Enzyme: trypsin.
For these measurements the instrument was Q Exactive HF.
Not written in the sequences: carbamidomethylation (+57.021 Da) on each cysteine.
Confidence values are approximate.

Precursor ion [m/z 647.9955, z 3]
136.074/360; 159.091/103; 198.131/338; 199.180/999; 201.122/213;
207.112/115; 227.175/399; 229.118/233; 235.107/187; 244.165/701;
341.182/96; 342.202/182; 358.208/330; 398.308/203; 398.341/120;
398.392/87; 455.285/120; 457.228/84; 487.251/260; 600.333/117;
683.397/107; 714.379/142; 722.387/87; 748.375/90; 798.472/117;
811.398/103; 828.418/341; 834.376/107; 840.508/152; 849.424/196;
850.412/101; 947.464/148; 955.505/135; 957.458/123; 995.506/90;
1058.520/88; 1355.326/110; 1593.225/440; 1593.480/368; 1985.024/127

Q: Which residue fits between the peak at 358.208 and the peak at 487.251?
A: Gap: 129.043 | Match: glutamate (E) | Residue mass: 129.043

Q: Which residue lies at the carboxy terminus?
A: K, that is, lysine.

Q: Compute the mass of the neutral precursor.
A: Mass (neutral) 1940.965 Da, computed as (m/z − 1.00728) × 3.

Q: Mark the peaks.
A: 244.17 -> y2; 358.21 -> y3; 487.25 -> y4; 600.33 -> y5; 714.38 -> y6; 828.42 -> y7; 957.46 -> y8; 1058.52 -> y9; 227.18 -> b2; 455.29 -> b4; 683.40 -> b6; 341.18 -> y3-17; 811.40 -> y7-17; 199.18 -> a2; 201.12 -> internal ID-28; 229.12 -> internal ID; 342.20 -> internal IID; 457.23 -> internal IDLD

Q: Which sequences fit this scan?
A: LIIDLDNSTENNLENPK (firm, 99%)

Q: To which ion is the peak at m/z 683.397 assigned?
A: The signal at m/z 683.397 is annotated b6: the first 6 residues (LIIDLD), charge 1+.

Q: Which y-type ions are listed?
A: y2, y3, y4, y5, y6, y7, y8 and y9.

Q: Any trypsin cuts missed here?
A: No missed cleavages.